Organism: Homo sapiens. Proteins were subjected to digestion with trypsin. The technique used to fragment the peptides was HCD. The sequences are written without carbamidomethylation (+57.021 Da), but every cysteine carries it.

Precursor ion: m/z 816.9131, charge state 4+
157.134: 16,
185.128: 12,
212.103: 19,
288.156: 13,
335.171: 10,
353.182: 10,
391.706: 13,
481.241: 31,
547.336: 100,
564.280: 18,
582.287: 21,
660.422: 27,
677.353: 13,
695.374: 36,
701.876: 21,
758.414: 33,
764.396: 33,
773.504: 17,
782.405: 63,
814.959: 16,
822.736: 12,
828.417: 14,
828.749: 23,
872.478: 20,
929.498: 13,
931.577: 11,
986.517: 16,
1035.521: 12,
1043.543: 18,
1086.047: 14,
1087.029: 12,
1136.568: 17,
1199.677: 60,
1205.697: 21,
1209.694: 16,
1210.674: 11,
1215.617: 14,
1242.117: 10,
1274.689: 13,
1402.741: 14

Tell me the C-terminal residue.
K = lysine.

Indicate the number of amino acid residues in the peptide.
Its length is 30 residues.

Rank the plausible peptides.
PGPTQTLSPNGENNNDIIQDNNGTIIPFRK, firm, 99%

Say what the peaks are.
y4 at 547.34, y5 at 660.42, y6 at 773.50, y8 at 931.58, y11 at 1274.69, y12 at 1402.74, y12(2+) at 701.88, y13(2+) at 758.41, y14(2+) at 814.96, y15(2+) at 872.48, y16(2+) at 929.50, y17(2+) at 986.52, y18(2+) at 1043.54, y20(2+) at 1136.57, y22(2+) at 1242.12, y22(3+) at 828.42, b4 at 353.18, b5 at 481.24, b6 at 582.29, b7 at 695.37, b8 at 782.41, b4-H2O at 335.17, b6-H2O at 564.28, b7-H2O at 677.35, b8-H2O at 764.40, int. PN at 212.10, y22(3+) isotope at 828.75

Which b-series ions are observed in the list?
b4, b5, b6, b7 and b8.